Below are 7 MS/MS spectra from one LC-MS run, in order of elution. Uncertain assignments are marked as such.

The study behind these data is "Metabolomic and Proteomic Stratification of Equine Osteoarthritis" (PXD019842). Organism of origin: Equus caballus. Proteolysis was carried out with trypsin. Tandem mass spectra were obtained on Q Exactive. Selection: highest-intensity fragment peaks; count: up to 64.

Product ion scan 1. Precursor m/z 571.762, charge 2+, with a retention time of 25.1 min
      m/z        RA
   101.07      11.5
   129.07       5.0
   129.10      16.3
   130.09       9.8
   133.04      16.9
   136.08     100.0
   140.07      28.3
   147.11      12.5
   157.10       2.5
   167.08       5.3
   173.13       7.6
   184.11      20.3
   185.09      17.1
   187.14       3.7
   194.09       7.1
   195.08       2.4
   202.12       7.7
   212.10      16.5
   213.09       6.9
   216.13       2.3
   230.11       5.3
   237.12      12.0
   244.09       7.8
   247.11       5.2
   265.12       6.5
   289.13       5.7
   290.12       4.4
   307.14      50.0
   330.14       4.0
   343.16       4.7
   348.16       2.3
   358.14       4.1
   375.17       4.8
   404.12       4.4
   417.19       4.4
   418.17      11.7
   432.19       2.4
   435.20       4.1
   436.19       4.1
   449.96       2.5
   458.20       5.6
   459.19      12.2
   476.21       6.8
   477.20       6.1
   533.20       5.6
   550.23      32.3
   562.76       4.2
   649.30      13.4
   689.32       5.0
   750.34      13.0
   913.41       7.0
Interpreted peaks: immonium Y (136.08), y_2 (307.14), y_4 (550.23), immonium C(cam) (133.04), b_2-H2O (212.10), y_1-H2O (129.10), y_5 (649.30), y_6 (750.34), y_1 (147.11), internal TY-CO (237.12), y_3-NH3 (418.17), a_1 (101.07), y_1-NH3 (130.09), internal N[Deamidated]Q (244.09), a_2 (202.12), y_7 (913.41), b_2-NH3 (213.09), b_4-H2O (476.21), internal TY (265.12), b_4-NH3 (477.20), y_2-H2O (289.13), y_4-NH3 (533.20), b_2 (230.11), internal TY-H2O (247.11), b_3-H2O (375.17), internal VN[Deamidated]Q (343.16), y_2-NH3 (290.12), internal N[Deamidated]QC[Carbamidomethyl] (404.12), y_3-H2O (417.19), precursor-H2O(2+) (562.76), y_3 (435.20)
Proposed peptide: QTYTVN[Deamidated]QC[Carbamidomethyl]K (confidence 0.60); or QTYTVNQ[Deamidated]C[Carbamidomethyl]K (confidence 0.35)
The peaks do not settle the modification site.
Organism: Equus caballus

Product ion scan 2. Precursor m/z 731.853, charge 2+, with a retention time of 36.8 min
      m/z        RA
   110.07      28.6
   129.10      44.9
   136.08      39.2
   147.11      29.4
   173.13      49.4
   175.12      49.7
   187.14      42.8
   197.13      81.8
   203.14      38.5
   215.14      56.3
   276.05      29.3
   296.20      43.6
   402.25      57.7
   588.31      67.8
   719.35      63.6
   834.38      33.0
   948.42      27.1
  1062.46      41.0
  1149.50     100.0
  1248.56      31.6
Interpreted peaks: y_11 (1149.50), b_2-H2O (197.13), y_6 (588.31), y_7 (719.35), y_4 (402.25), b_2 (215.14), y_1 (175.12), b_3-H2O (296.20), a_2 (187.14), y_10 (1062.46), y_8 (834.38), y_12 (1248.56), y_9 (948.42)
Proposed peptide: LTVSNNDMGEAGVR (confidence 0.99)
PTMs: none; Formula: C58H99N19O23S; Calculated monoisotopic mass: 1461.6882 Da; Organism: Equus caballus

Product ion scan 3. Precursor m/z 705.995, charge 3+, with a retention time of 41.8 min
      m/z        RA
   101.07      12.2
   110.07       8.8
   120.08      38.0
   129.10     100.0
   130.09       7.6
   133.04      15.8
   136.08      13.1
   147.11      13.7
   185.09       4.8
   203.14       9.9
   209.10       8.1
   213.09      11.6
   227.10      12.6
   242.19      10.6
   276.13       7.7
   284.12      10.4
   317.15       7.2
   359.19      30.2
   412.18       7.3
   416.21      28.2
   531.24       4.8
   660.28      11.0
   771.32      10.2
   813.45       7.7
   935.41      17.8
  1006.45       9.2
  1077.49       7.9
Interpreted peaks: y_1-H2O (129.10), immonium F (120.08), y_3 (416.21), y_7 (935.41), immonium C(cam) (133.04), y_1 (147.11), immonium Q (101.07), y_5 (660.28), b_2 (242.19), internal PDA (284.12), y_6-NH3 (771.32), y_8 (1006.45), y_9 (1077.49), y_1-NH3 (130.09), internal PDAQ (412.18), y_4 (531.24)
Proposed peptide: LKPEPDAQC[Carbamidomethyl]AAFQEDPD[Carbamidomethyl]K (confidence 0.20); or LKPEPDAQC[Carbamidomethyl]AAFQED[Carbamidomethyl]PDK (confidence 0.20)
The peaks do not settle the modification site.

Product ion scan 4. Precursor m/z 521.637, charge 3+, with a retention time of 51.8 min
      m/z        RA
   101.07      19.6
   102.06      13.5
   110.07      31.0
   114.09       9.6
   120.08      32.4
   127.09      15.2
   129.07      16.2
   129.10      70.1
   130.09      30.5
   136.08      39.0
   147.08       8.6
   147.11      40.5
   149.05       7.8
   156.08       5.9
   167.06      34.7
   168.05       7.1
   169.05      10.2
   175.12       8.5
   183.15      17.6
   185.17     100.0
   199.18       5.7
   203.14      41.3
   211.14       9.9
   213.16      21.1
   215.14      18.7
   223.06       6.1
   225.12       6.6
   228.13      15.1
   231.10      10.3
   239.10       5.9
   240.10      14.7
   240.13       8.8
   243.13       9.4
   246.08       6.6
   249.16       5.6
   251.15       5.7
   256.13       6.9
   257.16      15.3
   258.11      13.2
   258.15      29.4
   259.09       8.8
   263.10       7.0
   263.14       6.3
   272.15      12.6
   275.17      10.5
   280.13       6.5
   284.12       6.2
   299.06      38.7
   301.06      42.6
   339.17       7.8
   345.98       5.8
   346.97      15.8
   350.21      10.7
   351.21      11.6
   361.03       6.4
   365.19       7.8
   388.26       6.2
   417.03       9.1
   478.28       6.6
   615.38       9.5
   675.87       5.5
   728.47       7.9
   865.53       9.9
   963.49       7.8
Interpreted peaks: a_2 (185.17), y_1-H2O (129.10), y_1 (147.11), immonium H (110.07), y_1-NH3 (130.09), y_2-NH3 (258.15), b_2 (213.16), immonium Q (101.07), y_2-H2O (257.16), immonium E (102.06), y_2 (275.17), y_7 (865.53), y_5 (615.38), y_6 (728.47), internal VQH (365.19), internal VQHI (478.28), y_3 (388.26), y_11(2+) (675.87)
Proposed peptide: VIEQ[Deamidated]VQHINLLQK (confidence 0.55); or VIEQVQ[Deamidated]HINLLQK (confidence 0.40)
The peaks do not settle the modification site.
Organism: Equus caballus

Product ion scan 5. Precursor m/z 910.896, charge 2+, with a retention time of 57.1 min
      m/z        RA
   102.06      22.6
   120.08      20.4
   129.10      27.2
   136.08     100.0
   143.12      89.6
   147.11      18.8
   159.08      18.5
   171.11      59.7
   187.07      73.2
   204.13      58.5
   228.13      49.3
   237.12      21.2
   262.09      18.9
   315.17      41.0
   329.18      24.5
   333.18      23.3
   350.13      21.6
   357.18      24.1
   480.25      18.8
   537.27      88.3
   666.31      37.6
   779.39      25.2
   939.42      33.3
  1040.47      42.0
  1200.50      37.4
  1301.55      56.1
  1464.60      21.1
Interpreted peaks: immonium Y (136.08), a_2 (143.12), y_5 (537.27), internal GE (187.07), b_2 (171.11), y_2 (204.13), y_11 (1301.55), b_3 (228.13), y_9 (1040.47), y_3-H2O (315.17), y_6 (666.31), y_10 (1200.50), y_8 (939.42), y_1-H2O (129.10), y_7 (779.39), a_4 (329.18), b_4 (357.18), y_3 (333.18), immonium E (102.06), internal GEY (350.13), y_12 (1464.60), immonium F (120.08), internal TC[Carbamidomethyl] (262.09), y_1 (147.11), y_4 (480.25), internal GE-CO (159.08)
Proposed peptide: GLGEYTC[Carbamidomethyl]TC[Carbamidomethyl]LEGFEGK (confidence 0.99)
PTMs: carbamidomethylation on C7 and carbamidomethylation on C9; Formula: C77H117N19O28S2; Calculated monoisotopic mass: 1819.7757 Da; Organism: Equus caballus

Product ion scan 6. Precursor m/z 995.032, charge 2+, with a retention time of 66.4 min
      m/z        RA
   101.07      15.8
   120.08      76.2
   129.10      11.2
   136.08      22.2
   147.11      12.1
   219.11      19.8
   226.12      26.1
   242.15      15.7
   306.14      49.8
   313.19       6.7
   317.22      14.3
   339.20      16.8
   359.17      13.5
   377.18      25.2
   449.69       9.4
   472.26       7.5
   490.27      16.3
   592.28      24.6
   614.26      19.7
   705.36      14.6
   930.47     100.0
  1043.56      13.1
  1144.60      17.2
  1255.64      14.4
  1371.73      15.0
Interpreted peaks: y_8 (930.47), immonium F (120.08), b_3 (306.14), internal PQ (226.12), b_4 (377.18), y_5 (592.28), internal AF (219.11), internal PQIC[Carbamidomethyl]D (614.26), y_10 (1144.60), internal IPQ (339.20), b_5 (490.27), immonium Q (101.07), internal LQ (242.15), y_12 (1371.73), y_6 (705.36), y_11-NH3 (1255.64), y_3 (317.22), b_4-H2O (359.17), y_9 (1043.56), y_1 (147.11), y_1-H2O (129.10), b_5-H2O (472.26), internal ALQ (313.19)
Proposed peptide: SAFALQVQTIPQIC[Carbamidomethyl]DGLK (confidence 0.99)
PTMs: carbamidomethylation on C14; Formula: C88H145N23O27S; Calculated monoisotopic mass: 1988.0401 Da; Organism: Equus caballus

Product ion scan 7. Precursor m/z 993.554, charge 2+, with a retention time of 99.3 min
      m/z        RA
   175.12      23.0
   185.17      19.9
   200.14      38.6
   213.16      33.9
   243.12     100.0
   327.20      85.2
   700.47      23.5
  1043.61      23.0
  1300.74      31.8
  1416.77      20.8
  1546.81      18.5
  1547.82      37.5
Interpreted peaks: b_3 (327.20), b_2 (213.16), y_12 (1300.74), y_6 (700.47), y_1 (175.12), y_9 (1043.61), a_2 (185.17), y_14 (1546.81)
Proposed peptide: IVNIMDGSLIDDVISLIR (confidence 0.90)
PTMs: none; Formula: C87H152N22O28S; Calculated monoisotopic mass: 1985.0867 Da; Organism: Equus caballus